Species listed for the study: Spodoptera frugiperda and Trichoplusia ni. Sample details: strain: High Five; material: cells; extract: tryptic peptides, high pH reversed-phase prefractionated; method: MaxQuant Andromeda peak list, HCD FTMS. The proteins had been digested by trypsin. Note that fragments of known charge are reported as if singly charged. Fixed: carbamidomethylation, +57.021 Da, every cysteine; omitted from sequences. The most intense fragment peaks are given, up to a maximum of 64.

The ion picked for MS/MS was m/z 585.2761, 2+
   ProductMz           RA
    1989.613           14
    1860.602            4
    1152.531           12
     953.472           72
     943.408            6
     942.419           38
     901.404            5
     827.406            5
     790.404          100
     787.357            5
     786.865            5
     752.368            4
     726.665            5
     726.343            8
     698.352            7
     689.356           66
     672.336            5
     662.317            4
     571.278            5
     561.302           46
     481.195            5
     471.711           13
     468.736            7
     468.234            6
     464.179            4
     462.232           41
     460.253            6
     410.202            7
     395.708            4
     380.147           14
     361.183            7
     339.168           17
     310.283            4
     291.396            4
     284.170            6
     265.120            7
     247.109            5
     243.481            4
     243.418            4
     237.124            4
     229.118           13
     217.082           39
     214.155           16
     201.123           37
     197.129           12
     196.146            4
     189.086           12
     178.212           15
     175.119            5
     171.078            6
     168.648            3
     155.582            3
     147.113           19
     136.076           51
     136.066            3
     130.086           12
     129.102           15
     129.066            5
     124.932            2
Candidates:
* TDYTQVTGER (prob. 0.99)
Mods: none
Calculated monoisotopic mass: 1168.5360 Da
Precursor error: +1.4 ppm
Matched intensity: 62%
Backbone bonds with an ion: 7 of 9
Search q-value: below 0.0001
Source protein: Titin isoform X1 (LOC113495447, A0A7E5VNR1)
Organism: Trichoplusia ni
Residues whose order the peaks leave open: T1-D2, G8-E9
Marked peaks: {"y7": 790.404, "y8": 953.472, "y6": 689.356, "imm. Y": 136.076, "y5": 561.302, "y4": 462.232, "b2": 217.082, "internal VT": 201.123, "b3": 380.147, "a2": 189.086, "y3": 361.183, "y8-H2O^2+ isotope": 468.736, "internal YT": 265.120, "y8-H2O^2+": 468.234, "y6-NH3": 672.336, "internal YT-H2O": 247.109, "y1": 175.119, "b4": 481.195, "y7^2+": 395.708, "internal YT-CO": 237.124}